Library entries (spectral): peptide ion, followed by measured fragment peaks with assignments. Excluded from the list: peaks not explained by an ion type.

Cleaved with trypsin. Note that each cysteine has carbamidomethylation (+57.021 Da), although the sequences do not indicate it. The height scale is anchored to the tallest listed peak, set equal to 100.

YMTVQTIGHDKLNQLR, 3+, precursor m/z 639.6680
267.111   12 <a2>;
295.107   14 <b2>;
311.166   3 <internal-TVQ-H2O>;
329.178   2 <internal-TVQ>;
378.148   4 <b3-H2O>;
396.150   6 <b3>;
477.212   3 <b4-H2O>;
530.299   7 <y4>;
540.794   9 <y9++>;
597.337   5 <y10++>;
643.384   3 <y5>;
647.862   19 <y11++>;
752.430   3 <y13-H2O++>;
771.466   4 <y6>;
886.512   3 <y7>;
1006.542   2 <y8-NH3>;
1405.760   20 <y12-NH3>;
1422.767   65 <y12>;
1521.836   28 <y13>;
1604.864   14 <y14-H2O>;
1622.885   100 <y14>;
1735.909   15 <y15-H2O>;
1753.925   43 <y15>
Reliability: confident, 99%

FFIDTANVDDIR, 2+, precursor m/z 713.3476
267.145   100 <a2>;
271.172   12 <y2-NH3>;
288.197   10 <y2>;
295.139   66 <b2>;
376.182   22 <internal-FID>;
403.222   15 <y3>;
408.218   8 <b3>;
443.219   10 <y8-H2O++>;
477.234   7 <internal-FIDT>;
518.253   16 <y4>;
523.252   26 <b4>;
557.271   10 <y10-H2O++>;
566.280   9 <y10++>;
617.323   12 <y5>;
731.363   41 <y6>;
802.403   40 <y7>;
903.453   26 <y8>;
1000.466   9 <y9-H2O>;
1018.472   62 <y9>;
1131.564   31 <y10>
Reliability: confident, 99%

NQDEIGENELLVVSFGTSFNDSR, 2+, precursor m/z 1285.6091
358.134   3 <b3>;
377.172   4 <y3>;
487.174   5 <b4>;
600.265   6 <b5>;
708.287   1 <y6-NH3>;
725.318   2 <y6>;
786.333   1 <b7>;
826.368   4 <y7>;
883.395   5 <y8>;
900.370   1 <b8>;
1117.487   6 <y10>;
1125.463   1 <b10-NH3>;
1142.506   1 <b10>;
1216.557   7 <y11>;
1238.551   2 <b11-NH3>;
1354.641   2 <b12>;
1453.714   1 <b13>;
2570.204   100 <parent>
Reliability: probable, 90%

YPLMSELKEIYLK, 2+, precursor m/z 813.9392
260.194   1 <y2>;
423.265   2 <y3>;
536.340   1 <y4>;
537.769   1 <b9-NH3++>;
665.387   1 <y5>;
775.468   1 <y6-H2O>;
805.429   3 <parent-NH3++>;
1366.747   7 <y11>;
1367.685   3 <b11>;
1463.813   9 <y12>;
1626.875   100 <parent>
Reliability: confident, 99%

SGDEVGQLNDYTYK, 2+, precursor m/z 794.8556
260.090   10 <b3>;
302.094   17 <internal-GDE>;
371.115   13 <b4-H2O>;
389.126   74 <b4>;
460.197   57 <a5>;
488.193   100 <b5>;
527.199   8 <b6-H2O>;
545.216   18 <b6>;
574.282   12 <y4>;
600.792   9 <y10++>;
665.318   20 <y11++>;
672.285   10 <y5-NH3>;
673.275   66 <b7>;
689.309   21 <y5>;
768.342   7 <b8-H2O>;
803.356   30 <y6>;
916.435   53 <y7>;
1101.520   56 <y9>;
1200.601   16 <y10>
Reliability: confident, 99%